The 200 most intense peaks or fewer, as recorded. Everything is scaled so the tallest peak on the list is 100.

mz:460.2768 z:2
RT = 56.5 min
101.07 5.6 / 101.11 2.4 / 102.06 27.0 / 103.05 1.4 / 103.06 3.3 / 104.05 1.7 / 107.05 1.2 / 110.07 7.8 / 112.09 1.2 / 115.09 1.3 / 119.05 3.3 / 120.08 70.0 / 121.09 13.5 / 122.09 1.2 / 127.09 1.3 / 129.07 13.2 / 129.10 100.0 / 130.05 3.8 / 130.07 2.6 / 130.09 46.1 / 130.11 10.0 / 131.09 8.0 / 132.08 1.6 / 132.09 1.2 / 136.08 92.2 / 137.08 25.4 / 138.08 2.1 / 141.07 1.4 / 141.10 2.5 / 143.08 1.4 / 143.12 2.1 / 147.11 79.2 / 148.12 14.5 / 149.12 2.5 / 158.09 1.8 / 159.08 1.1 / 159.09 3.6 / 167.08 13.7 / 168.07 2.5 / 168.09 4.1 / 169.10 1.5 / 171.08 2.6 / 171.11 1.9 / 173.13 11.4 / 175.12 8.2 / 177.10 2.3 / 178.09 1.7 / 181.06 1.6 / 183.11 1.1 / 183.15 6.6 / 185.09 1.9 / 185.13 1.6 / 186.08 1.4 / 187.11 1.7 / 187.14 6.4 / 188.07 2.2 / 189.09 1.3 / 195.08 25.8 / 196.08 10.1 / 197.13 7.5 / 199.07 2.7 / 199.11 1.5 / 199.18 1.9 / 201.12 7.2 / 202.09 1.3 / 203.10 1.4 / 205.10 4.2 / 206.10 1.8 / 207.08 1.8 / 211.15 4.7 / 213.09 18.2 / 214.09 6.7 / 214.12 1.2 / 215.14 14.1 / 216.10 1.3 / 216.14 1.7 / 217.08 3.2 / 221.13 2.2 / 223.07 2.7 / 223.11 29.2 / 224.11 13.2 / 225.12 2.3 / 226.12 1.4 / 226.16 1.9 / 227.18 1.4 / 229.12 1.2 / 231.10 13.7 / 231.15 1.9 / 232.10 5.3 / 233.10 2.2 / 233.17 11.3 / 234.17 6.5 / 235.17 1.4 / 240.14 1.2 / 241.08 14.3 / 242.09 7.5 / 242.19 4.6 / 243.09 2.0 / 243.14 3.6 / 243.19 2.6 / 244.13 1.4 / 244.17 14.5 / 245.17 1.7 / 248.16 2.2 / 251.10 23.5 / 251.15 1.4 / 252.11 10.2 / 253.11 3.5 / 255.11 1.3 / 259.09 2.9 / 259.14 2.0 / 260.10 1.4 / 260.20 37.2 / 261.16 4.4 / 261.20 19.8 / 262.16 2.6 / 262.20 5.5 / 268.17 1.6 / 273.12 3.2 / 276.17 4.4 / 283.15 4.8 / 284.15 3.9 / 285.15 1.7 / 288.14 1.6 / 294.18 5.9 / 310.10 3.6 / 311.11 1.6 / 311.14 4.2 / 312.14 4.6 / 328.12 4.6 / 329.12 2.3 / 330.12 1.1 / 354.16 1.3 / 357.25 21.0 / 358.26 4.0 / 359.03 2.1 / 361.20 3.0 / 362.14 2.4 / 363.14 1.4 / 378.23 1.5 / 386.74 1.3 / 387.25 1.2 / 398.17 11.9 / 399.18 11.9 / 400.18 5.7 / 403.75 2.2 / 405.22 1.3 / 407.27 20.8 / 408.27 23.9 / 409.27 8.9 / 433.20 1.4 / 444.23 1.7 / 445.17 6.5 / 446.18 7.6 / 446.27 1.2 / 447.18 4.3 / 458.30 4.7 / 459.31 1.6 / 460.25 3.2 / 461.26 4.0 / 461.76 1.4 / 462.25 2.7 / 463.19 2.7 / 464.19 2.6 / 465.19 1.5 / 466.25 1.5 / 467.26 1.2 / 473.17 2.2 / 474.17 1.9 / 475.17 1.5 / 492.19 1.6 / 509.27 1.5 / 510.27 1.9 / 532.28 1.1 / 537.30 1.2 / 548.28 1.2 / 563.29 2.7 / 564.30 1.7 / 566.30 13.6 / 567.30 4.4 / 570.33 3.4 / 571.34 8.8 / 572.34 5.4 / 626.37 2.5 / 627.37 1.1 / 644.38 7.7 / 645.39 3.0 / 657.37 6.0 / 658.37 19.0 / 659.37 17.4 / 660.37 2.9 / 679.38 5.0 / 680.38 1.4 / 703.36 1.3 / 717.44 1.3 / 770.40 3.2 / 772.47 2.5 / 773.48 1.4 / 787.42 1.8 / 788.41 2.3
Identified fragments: y1 +K 147.11; y2 +I 260.20; y3 +P 357.25; y4 +T 458.30; y5 +W 644.38; y6 +K 772.47; y6 2+ 386.74; b2 +FK 276.17; y1-H2O 129.10; y1-NH3 130.09; y2-H2O 242.19; y5-H2O 626.37; y6-NH3 2+ 378.23; b2-NH3 259.14; imm K 101.11; imm F 120.08; imm W 159.09; imm F 13C 121.09; imm F 13C2 122.09; y1-NH3 13C 131.09; y1 13C 148.12; y1 13C2 149.12; y3 13C 358.26; y6 2+ 13C 387.25; y4 13C 459.31; y5-H2O 13C 627.37; y5 13C 645.39; y6 13C 773.48
Peptide call: FKWTPIK
Certainty: 99%
Chemical formula: C47H70N10O9
Organism: Candida albicans

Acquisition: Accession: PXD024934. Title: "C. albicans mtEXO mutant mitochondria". Source organism: Candida albicans. Sample details: material: isolated mitochondria; extract: FASP trypsin digest. Cleavage enzyme: trypsin. Instrument used: LTQ Orbitrap Elite. Fragmentation used: HCD.